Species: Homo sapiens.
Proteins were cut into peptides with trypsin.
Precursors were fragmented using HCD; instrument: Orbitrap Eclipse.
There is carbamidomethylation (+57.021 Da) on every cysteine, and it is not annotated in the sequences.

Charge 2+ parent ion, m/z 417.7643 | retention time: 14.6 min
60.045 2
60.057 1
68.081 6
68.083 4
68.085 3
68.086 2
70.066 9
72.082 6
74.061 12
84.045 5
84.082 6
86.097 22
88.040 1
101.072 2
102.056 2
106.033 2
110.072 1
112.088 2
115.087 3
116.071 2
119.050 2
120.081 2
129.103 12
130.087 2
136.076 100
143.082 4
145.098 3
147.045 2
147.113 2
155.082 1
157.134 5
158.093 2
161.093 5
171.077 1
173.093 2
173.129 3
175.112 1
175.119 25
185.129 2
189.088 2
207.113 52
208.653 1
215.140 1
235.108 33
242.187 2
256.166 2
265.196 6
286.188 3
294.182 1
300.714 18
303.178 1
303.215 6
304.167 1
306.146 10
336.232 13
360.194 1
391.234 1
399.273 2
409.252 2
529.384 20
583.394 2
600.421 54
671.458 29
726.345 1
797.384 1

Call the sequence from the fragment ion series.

The precursor ion (m/z 417.7643, charge 2+) has a neutral mass of 833.514 Da.

Beginning at water plus a proton (19.018), read the y ions from the C-terminus:
y1 175.119: +156.101 = R
y2 303.215: +128.096 = K
y4 529.384: +226.169 = a mass that would fit L/I + L/I
y5 600.421: +71.037 = A
y6 671.458: +71.037 = A
Gap between the last y ion and the whole peptide (MH+): 163.06 = Y

b ions in order from the N-terminus, measured from a proton (1.007):
b2 235.108: +234.101 = a gap consistent with A + Y, or F + S, or H + P
b3 306.146: +71.038 = A

These singly charged ions give only part of the sequence: YAA<gap 226.169>KR.

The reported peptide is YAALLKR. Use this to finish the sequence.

LL weighs 226.168, for the gap of 226.169.
The peptide's calculated mass is 833.512 Da.

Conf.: 98%
Fragment ions: 84.082 = imm(K-NH3), 86.097 = imm(L/I), 112.088 = imm(R-NH3), 115.087 = internal-AA-CO, 136.076 = imm(Y), 143.082 = internal-AA, 157.134 = internal-AL-CO, 158.093 = y1-NH3, 175.119 = y1, 185.129 = internal-AL, 207.113 = a2, 235.108 = b2, 242.187 = internal-LK, 256.166 = internal-AAL, 265.196 = y4^2, 286.188 = y2-NH3, 300.714 = y5^2, 303.215 = y2, 306.146 = b3, 336.232 = y6^2, 399.273 = y3-NH3, 409.252 = precursor-NH3^2, 529.384 = y4, 583.394 = y5-NH3, 600.421 = y5, 671.458 = y6